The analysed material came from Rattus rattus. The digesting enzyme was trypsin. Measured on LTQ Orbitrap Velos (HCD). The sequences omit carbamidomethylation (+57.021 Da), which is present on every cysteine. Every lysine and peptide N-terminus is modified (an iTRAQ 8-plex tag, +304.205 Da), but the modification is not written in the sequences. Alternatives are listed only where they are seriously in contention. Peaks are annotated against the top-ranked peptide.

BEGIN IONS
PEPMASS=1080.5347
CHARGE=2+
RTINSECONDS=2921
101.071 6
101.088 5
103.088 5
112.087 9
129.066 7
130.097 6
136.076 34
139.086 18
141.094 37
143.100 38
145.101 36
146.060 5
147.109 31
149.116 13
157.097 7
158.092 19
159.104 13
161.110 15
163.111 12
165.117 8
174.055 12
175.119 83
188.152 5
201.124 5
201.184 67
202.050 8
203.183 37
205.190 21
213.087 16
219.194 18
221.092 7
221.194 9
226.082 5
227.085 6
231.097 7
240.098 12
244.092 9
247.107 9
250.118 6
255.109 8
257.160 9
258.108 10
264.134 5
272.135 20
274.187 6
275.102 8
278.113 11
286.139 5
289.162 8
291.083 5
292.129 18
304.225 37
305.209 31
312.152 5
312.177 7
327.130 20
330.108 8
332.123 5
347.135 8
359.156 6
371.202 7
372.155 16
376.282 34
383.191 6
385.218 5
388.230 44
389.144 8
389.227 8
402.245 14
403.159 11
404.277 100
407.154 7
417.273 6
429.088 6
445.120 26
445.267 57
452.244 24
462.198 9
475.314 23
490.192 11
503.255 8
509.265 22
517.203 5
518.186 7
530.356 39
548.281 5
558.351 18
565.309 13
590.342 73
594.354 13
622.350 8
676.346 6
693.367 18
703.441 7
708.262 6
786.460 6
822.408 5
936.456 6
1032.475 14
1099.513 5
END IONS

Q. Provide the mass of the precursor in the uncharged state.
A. The m/z less the proton mass (1.00728), all multiplied by 2, is 2159.055 Da.

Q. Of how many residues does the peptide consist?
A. Peptide length = 16 residues.

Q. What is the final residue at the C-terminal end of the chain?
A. Arginine, R.

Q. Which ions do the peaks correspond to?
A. y1 +R (175.119), y2 +V (274.187), y4 +GA (402.245), y5 +Y (565.309), y6 +Q (693.367), y7 +E (822.408), y8 +N (936.456), y9 +Y (1099.513), b1 +V (404.277), b2 +A (475.314), b3 +D (590.342), y1-NH3 (158.092), y2-NH3 (257.160), y4-NH3 (385.218), y5-NH3 (548.281), y6-NH3 (676.346), b5-H2O (786.460), a1 (376.282), int YGA (292.129), int TEQ (359.156), int NEQ (372.155), int YNE-H2O (389.144), int YNE (407.154), imm Q (101.071), imm R-NH3 (112.087), imm Y (136.076), cleaved tag (305.209)

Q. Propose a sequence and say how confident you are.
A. VADLTEQYNEQYGAVR
Chance of being right: 90%